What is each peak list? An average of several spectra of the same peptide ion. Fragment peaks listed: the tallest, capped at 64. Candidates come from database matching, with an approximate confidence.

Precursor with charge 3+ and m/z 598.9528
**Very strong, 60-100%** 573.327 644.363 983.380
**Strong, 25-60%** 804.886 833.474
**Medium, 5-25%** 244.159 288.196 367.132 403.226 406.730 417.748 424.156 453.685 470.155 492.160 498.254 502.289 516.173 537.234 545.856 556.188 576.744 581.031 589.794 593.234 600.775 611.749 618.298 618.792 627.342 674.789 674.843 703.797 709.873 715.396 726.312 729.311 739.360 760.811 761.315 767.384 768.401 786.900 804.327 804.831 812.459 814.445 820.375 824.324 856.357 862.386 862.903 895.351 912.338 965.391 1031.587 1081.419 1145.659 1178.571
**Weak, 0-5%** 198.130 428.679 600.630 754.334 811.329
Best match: ADMEIGHGGDPAAAVDLR 0.99
Modifications: none; Elemental formula: C74H119N23O27S; Calculated monoisotopic mass: 1793.8366 Da; Intensity explained: 55%; Order not fixed by the main ion series: H7-G8, G9-D10, L17-R18
Peak identities:
288.196  y2
403.226  y3
502.289  y4
573.327  y5
644.363  y6
715.396  y7
812.459  y8
406.730  y8²⁺
1178.571  y12
589.794  y12²⁺
618.298  y13²⁺
674.843  y14²⁺
739.360  y15²⁺
804.886  y16²⁺
862.386  y17²⁺
811.329  b8
983.380  b10
611.749  b13²⁺
627.342  y6-NH3
367.132  internal HGGD
618.792  y13²⁺ isotope

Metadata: Species sampled: Zea mays. These are CID spectra.